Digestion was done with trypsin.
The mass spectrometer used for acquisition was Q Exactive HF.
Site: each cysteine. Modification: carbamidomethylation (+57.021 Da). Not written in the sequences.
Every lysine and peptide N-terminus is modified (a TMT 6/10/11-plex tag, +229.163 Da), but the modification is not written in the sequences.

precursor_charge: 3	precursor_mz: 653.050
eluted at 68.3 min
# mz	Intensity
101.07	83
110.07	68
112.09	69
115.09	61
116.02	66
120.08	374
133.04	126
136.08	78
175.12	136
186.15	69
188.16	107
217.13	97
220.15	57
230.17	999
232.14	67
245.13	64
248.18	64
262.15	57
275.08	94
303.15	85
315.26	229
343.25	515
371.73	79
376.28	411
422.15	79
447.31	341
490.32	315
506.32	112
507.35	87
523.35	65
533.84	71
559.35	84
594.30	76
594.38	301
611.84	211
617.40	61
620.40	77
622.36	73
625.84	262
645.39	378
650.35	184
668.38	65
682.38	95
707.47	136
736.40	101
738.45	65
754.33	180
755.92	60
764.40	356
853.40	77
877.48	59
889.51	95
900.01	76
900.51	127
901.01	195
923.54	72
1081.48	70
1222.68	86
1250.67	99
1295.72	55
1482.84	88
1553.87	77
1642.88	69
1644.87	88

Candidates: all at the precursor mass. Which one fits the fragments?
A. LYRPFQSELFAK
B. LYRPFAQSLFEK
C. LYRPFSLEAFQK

Pick A, LYRPFQSELFAK. For the b and y ions, the match counts are 12 for A, 4 for B and 4 for C.

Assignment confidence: almost certain, 99%
Annotated peaks: 101.07: imm(Q); 112.09: imm(R-NH3); 120.08: imm(F); 136.08: imm(Y); 217.13: int PF-CO; 230.17: intact tag; 245.13: int PF; 315.26: a1; 343.25: b1; 371.73: b4-NH3(2+); 376.28: y1; 447.31: y2; 506.32: b2; 594.38: y3; 625.84: b8(2+); 645.39: b3-NH3; 682.38: b9(2+); 707.47: y4; 755.92: b10(2+); 889.51: b5-NH3; 923.54: y6; 1222.68: a8; 1250.67: b8; 1295.72: y9